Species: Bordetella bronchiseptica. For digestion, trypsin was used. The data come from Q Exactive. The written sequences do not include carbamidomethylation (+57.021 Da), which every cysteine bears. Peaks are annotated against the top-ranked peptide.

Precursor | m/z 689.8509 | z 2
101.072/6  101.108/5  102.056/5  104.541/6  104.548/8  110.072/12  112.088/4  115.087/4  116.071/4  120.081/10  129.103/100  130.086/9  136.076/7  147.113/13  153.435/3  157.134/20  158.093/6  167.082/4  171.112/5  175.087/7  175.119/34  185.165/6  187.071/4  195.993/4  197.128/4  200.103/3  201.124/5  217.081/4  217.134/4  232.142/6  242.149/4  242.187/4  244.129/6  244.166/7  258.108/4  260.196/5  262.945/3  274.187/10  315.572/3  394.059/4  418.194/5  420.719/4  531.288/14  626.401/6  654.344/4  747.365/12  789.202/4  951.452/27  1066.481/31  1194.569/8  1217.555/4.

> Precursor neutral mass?
1377.687 Da [(m/z − 1.00728) × 2].

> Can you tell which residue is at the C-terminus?
Arginine, i.e. R.

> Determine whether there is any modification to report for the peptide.
No, none.

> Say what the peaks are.
y1 at 175.119 | y2 at 274.187 | y4 at 531.288 | y6 at 747.365 | y8 at 951.452 | y9 at 1066.481 | y10 at 1194.569 | y1-17 at 158.093 | a2 at 157.134 | imm(Q) at 101.072 | imm(K) at 101.108 | imm(E) at 102.056 | imm(R-17) at 112.088 | imm(F) at 120.081

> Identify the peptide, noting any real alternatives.
ALKDGFTDQEVR, probability 0.99